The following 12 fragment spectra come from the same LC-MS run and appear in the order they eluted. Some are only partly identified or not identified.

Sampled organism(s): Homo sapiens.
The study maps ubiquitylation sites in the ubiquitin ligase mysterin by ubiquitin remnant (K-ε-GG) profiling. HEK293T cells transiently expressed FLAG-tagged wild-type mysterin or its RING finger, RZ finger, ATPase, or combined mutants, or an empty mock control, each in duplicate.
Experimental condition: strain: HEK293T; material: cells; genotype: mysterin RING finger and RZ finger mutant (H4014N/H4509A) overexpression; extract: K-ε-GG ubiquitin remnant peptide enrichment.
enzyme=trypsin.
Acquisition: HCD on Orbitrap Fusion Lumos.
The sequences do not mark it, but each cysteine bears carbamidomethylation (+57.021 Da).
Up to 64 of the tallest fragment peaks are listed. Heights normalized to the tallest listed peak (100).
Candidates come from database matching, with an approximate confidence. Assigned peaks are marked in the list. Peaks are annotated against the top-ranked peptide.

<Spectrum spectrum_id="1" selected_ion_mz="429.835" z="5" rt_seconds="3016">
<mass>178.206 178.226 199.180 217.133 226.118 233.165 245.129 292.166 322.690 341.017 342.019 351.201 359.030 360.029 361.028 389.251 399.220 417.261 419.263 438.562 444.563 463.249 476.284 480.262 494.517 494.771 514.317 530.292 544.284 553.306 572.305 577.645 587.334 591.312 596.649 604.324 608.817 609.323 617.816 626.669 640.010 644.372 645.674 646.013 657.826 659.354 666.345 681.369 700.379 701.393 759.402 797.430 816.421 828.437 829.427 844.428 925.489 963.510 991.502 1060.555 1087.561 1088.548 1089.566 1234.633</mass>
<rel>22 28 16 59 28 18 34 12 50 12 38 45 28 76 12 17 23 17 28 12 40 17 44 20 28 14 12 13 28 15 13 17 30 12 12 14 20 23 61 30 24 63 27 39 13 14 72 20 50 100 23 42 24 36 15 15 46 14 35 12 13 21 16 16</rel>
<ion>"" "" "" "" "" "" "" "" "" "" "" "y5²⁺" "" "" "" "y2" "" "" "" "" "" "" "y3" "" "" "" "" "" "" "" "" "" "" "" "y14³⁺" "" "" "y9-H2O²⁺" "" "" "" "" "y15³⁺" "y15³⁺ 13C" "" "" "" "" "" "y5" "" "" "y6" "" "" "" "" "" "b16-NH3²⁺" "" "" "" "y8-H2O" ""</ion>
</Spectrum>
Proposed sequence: IPFIRPADQYKDPQSK[GG]K 70%; alternatively IPFIRPADQYKDPQSKK[GG] 20%
These differ only in where the modification sits.
From protein: Unconventional myosin-VI (MYO6, Q9UM54); Residues: 1182-1198; Precursor neutral mass: 2144.139 Da

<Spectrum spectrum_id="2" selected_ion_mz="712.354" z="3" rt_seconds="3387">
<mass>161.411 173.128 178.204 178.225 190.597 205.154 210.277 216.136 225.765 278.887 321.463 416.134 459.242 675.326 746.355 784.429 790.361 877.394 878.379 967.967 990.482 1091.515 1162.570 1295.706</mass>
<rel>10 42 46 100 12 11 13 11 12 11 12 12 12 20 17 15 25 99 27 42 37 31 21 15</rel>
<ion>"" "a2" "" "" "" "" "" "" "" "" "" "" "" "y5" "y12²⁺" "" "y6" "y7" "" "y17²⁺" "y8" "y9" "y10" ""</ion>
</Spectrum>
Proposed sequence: SLPSASTSK[GG]ATISDEEIER 90%
Chemical formula: C87H147N25O37; From protein: Charged multivesicular body protein 2b (CHMP2B, Q9UQN3); Residues: 187-205; Precursor neutral mass: 2134.040 Da

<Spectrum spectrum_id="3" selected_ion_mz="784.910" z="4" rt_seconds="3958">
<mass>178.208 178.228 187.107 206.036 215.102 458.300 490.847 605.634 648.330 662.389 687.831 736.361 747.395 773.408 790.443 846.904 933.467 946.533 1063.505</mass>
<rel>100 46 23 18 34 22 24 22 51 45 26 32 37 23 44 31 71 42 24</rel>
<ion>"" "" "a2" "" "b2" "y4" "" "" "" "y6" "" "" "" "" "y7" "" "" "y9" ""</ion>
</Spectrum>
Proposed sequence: DVVK[GG]VGAVDADKHHSLGGQYGVQGFPTIK 30%; alternatively DVVKVGAVDADK[GG]HHSLGGQYGVQGFPTIK 30%
These differ only in where the modification sits.
Precursor neutral mass: 3135.611 Da

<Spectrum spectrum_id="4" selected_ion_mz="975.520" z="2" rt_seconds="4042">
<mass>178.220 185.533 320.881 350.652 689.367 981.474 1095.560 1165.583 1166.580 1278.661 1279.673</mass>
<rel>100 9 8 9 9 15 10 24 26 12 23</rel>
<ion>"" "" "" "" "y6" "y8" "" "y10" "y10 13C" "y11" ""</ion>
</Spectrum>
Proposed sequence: VASATK[GG]IALYETPTGWK 90%
Chemical formula: C89H140N22O27; From protein: Phosphoglucomutase-1 (PGM1, P36871); Residues: 344-360; Precursor neutral mass: 1949.025 Da

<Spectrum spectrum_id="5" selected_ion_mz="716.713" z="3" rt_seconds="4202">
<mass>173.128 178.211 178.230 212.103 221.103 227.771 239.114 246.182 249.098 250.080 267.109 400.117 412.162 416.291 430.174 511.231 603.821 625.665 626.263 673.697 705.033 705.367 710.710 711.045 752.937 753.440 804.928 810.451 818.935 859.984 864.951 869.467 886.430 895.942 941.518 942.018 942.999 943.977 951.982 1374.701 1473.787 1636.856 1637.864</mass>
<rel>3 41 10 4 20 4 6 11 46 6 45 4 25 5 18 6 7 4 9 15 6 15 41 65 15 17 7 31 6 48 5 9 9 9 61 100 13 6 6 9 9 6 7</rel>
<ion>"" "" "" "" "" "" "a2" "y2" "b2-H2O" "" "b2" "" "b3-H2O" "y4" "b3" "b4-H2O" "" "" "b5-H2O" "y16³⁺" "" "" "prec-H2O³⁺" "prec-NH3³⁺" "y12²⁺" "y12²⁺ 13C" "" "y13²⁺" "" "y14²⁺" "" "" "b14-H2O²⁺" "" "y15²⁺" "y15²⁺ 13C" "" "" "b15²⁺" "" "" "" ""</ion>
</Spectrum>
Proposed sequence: EHYVDLK[GG]DRPFFAGLVK 90%
Chemical formula: C100H150N26O27; Precursor neutral mass: 2147.117 Da

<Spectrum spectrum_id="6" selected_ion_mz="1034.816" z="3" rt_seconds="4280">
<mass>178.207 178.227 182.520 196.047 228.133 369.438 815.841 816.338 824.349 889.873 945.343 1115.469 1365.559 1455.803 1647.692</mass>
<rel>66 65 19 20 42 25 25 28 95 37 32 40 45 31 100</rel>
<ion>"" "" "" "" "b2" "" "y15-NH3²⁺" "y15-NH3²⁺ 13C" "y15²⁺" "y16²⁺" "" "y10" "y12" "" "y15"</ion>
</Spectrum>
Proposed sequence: LNVCVSK[GG]QPAIMPGQSYGLEDGSCSYK 60%
Precursor neutral mass: 3101.426 Da

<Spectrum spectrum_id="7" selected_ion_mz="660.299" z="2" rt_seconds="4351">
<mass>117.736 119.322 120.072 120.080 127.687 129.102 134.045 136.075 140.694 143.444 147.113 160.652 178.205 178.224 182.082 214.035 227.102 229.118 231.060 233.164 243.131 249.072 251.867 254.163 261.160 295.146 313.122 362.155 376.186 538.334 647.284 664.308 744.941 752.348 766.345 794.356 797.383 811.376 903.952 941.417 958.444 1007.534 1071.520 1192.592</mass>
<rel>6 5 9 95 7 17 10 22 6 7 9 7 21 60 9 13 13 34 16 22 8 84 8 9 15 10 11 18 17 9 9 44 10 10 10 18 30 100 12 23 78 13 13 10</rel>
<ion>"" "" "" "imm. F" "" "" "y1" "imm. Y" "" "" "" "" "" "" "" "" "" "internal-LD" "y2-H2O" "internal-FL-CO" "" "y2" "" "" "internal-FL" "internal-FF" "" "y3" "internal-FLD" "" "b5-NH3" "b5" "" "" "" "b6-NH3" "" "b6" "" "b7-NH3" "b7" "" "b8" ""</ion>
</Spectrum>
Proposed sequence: K[GG]SGNYFFLDD 99%
Chemical formula: C60H82N14O20; From protein: ATP-binding cassette sub-family E member 1 (ABCE1, P61221); Residues: 590-599; Precursor neutral mass: 1318.583 Da

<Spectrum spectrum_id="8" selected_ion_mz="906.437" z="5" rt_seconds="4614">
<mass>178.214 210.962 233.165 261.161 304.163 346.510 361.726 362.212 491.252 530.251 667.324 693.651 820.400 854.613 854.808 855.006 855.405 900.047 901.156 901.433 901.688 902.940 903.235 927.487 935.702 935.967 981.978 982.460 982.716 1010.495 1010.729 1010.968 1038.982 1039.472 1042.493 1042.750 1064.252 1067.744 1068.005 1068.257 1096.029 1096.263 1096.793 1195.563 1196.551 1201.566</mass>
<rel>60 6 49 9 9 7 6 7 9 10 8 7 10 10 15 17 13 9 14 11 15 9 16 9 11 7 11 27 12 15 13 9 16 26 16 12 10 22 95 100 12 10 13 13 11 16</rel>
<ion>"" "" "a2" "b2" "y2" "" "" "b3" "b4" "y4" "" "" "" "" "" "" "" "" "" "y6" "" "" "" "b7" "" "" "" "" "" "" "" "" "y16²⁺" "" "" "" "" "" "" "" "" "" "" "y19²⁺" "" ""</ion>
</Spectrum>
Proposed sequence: FITEIWHPNVDKNGDVCISILHEPGEDKYGYEK[GG]PEER 70%; alternatively FITEIWHPNVDKNGDVCISILHEPGEDK[GG]YGYEKPEER 20%
These differ only in where the modification sits.
From protein: Ubiquitin-conjugating enzyme E2 G1 (UBE2G1, P62253); Residues: 74-110; Precursor neutral mass: 4527.149 Da

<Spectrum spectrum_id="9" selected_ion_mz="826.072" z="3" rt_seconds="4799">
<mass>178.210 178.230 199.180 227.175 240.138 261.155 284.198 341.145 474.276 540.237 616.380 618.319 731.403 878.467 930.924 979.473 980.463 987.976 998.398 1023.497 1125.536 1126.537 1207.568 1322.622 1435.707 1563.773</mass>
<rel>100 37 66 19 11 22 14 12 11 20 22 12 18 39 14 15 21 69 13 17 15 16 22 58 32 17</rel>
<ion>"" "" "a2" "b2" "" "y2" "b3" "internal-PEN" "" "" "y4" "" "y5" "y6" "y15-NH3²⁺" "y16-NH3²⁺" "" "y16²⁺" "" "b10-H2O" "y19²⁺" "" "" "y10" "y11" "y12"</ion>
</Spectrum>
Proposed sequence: LLGSMPENAQIDDDVFDK[GG]INK 99%
Chemical formula: C106H170N28O38S; From protein: Condensin complex subunit 3 (NCAPG, Q9BPX3); Residues: 125-145; Precursor neutral mass: 2475.194 Da

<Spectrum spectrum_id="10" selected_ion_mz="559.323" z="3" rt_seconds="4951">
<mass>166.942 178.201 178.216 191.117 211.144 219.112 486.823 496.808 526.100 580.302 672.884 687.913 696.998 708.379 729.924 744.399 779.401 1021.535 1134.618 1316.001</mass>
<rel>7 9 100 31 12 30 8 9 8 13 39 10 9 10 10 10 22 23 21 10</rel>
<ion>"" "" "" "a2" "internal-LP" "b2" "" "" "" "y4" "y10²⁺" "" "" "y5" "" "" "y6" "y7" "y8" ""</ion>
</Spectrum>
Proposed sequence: AFLPLLK[GG]AQEYIR 99%
Chemical formula: C79H126N20O20; From protein: Protein RRP5 homolog (PDCD11, Q14690); Residues: 213-225; Precursor neutral mass: 1674.947 Da

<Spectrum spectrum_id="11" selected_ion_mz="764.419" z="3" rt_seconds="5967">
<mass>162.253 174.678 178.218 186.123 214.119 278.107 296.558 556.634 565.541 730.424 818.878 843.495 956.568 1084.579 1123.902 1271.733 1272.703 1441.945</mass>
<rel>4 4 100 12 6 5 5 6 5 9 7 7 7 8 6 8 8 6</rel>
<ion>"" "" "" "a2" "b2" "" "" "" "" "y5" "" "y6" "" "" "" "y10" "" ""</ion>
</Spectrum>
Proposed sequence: NVQFVFDAVTDVIIK[GG]NNLK 55%
Precursor neutral mass: 2290.235 Da

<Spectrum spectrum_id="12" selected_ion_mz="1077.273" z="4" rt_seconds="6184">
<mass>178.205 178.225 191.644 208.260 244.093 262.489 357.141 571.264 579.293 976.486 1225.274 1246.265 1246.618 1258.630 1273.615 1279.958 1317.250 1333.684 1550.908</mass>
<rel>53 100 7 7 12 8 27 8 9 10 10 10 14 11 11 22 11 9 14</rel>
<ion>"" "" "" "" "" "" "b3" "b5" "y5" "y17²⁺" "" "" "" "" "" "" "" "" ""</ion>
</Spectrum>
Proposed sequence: [Acetyl]-ADQLTEEQIAEFKEAFSLFDK[GG]DGDGTITTKELGTVM[Oxidation]R 30%; alternatively [Acetyl]-ADQLTEEQIAEFKEAFSLFDKDGDGTITTK[GG]ELGTVM[Oxidation]R 15%; alternatively [Acetyl]-ADQLTEEQIAEFK[GG]EAFSLFDKDGDGTITTKELGTVM[Oxidation]R 10%
These differ only in where the modification sits.
Precursor neutral mass: 4305.063 Da